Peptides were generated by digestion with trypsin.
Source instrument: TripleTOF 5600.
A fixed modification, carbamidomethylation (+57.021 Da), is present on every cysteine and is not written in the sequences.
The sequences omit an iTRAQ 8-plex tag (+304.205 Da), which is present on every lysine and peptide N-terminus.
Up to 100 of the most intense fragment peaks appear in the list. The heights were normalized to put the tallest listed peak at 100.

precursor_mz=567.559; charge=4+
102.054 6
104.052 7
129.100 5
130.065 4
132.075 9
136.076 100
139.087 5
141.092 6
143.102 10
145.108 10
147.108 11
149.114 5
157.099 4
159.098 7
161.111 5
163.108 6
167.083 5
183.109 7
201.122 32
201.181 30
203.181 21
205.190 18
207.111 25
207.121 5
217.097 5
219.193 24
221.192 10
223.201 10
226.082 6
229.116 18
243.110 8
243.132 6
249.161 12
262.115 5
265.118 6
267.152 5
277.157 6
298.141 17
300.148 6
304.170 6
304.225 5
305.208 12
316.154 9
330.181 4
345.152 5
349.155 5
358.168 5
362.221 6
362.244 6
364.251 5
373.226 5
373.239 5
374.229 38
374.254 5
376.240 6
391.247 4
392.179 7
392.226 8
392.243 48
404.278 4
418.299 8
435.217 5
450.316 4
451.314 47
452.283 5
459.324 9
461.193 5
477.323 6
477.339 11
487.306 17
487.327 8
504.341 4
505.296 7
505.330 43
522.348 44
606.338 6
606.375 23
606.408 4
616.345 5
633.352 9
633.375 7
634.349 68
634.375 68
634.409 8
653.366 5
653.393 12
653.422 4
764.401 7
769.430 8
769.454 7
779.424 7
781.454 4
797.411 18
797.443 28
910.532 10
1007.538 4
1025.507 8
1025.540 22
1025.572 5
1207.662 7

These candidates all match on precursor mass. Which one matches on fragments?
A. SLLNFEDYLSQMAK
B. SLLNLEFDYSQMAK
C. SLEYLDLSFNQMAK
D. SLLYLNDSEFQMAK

SLEYLDLSFNQMAK (C). Count of matched b and y ions: 6 for A, 6 for B, 10 for C and 6 for D.

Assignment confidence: 99%
What each peak is: imm(E) 102.054, imm(M) 104.052, imm(Y) 136.076, a1 364.251, internal-YLD 392.179, b1 392.243, y1 451.314, a2 477.339, b2-H2O 487.327, y2-H2O 504.341, b2 505.330, y2 522.348, a3 606.375, b3 634.375, y3 653.393, b4-H2O 779.424, y4 781.454, b4 797.443, b5 910.532, b6-H2O 1007.538, b6 1025.540, b8-H2O 1207.662